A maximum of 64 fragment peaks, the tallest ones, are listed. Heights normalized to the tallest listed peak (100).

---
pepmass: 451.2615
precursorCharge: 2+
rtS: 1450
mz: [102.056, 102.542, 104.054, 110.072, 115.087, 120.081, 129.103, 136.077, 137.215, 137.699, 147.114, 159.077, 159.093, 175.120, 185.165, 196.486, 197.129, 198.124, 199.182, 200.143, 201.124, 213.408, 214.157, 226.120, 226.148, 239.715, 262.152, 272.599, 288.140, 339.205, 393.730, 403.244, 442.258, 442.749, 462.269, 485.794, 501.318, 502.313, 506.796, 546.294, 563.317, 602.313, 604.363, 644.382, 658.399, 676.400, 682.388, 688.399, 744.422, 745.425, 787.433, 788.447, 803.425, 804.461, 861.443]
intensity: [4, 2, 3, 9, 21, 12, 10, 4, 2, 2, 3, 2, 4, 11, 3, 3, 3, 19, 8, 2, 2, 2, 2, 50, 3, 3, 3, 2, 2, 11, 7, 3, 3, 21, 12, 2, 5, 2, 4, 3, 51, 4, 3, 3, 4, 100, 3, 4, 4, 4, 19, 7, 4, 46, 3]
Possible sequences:
1. PQLTSLSR (99%)
Modified residues: none
Chemical formula: C38H68N12O13
Theoretical neutral mass: 900.5029 Da
Precursor error: +6.2 ppm
Cleavages seen: 6 of 7
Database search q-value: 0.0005
Neutral mass: 900.508 Da
Termini: one end was not made by the enzyme
Order not fixed by the main ion series: S5-L6
Peak assignments: 175.120 y1, 262.152 y2, 462.269 y4, 563.317 y5, 676.400 y6, 804.461 y7, 226.120 b2, 339.205 b3, 546.294 y5-NH3, 787.433 y7-NH3, 393.730 y7-H2O²⁺, 198.124 a2, 442.258 p-H2O²⁺, 442.749 p-NH3²⁺, 201.124 int(SL)

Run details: In terms of species, the sample is from Acididesulfobacillus acetoxydans. Conditions of this sample: strain: DSM 29876; material: cells; medium: anoxic basal medium with glycerol and yeast extract; time: mid-exponential phase; treatment: nitrate as electron acceptor (20 mM nitrate). Digestion of the proteins employed trypsin. Mass spectrometer: Orbitrap Exploris 480. Fragmentation method: HCD.